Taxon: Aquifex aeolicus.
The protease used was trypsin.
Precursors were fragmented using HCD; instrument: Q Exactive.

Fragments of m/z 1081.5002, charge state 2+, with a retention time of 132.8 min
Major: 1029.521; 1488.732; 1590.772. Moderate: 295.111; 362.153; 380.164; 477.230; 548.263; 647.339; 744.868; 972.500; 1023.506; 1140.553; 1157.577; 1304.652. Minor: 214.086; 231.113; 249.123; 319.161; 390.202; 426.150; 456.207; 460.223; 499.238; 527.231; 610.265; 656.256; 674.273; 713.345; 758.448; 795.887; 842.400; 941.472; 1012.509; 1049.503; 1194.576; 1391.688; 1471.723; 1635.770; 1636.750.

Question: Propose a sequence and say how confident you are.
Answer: {"FTMFM(+15.99)PSFQGPEVVASAGDK": 0.99}

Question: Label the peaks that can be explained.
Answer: 1488.732 (y15), 1029.521 (y11), 362.153 (b3-H2O), 548.263 (y6), 477.230 (y5), 647.339 (y7), 380.164 (b3), 744.868 (y15 2+), 295.111 (internal FM(+15.99)), 972.500 (y10), 1157.577 (y12), 1140.553 (y12-NH3), 1304.652 (y13), 499.238 (a4), 319.161 (y3), 426.150 (internal MFM(+15.99)), 527.231 (b4), 610.265 (b5-CH4SO), 1391.688 (y14), 1635.770 (y16), 231.113 (b2-H2O), 1049.503 (parent-CH4SO 2+), 674.273 (b5), 390.202 (y4), 656.256 (b5-H2O), 1471.723 (y15-NH3), 249.123 (b2)
Likely also present: EAVSSVPEGLGNPVNPFMYR (2+, m/z 1082.03): 713.345 (y5), 1023.506 (y8), 1194.576 (y10), 1590.772 (y14)